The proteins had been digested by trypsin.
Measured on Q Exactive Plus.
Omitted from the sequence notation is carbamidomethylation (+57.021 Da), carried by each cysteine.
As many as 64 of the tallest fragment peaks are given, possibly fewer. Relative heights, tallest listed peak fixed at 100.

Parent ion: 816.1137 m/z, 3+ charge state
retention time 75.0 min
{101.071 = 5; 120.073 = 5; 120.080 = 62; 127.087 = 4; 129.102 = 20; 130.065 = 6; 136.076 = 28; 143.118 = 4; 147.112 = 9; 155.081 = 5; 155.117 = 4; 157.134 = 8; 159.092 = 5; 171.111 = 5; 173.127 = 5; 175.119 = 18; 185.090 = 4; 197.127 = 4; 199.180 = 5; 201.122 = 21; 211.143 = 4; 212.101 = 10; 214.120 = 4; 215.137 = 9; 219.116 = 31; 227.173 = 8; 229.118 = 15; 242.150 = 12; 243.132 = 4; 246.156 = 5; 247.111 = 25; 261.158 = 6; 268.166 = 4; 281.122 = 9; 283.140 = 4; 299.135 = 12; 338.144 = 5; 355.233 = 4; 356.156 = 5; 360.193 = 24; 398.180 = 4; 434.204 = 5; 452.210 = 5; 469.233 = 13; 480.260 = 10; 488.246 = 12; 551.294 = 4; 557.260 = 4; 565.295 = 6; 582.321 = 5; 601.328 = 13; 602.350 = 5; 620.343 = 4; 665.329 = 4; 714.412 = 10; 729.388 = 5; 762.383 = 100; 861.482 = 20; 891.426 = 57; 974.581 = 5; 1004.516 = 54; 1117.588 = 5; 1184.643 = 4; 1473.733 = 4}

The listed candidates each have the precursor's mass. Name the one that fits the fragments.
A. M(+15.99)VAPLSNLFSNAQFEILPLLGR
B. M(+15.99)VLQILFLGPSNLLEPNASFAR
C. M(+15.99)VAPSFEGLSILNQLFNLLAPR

Answer: B
Per candidate, the matched b and y ions number 2 for A, 16 for B and 2 for C.

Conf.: confident
Assigned peaks: 101.07 -> imm(Q), 120.08 -> imm(F), 127.09 -> internal GP-CO, 143.12 -> internal LG-CO, 155.08 -> internal GP, 171.11 -> internal LG, 175.12 -> y(1), 185.09 -> internal PS, 199.18 -> internal IL-CO, 212.10 -> internal PN, 215.14 -> internal LE-CO, 219.12 -> a(2), 227.17 -> internal IL, 242.15 -> internal LQ, 243.13 -> internal LE, 246.16 -> y(2), 247.11 -> b(2), 261.16 -> internal LF, 268.17 -> internal LGP, 281.12 -> internal PSN-H2O, 283.14 -> internal PNA, 299.14 -> internal PSN, 355.23 -> internal LQI, 356.16 -> internal GPSN, 360.19 -> b(3), 480.26 -> y(4), 488.25 -> b(4), 551.29 -> y(5), 601.33 -> b(5), 665.33 -> y(6), 714.41 -> b(6), 762.38 -> y(7), 861.48 -> b(7), 891.43 -> y(8), 974.58 -> b(8), 1004.52 -> y(9), 1117.59 -> y(10)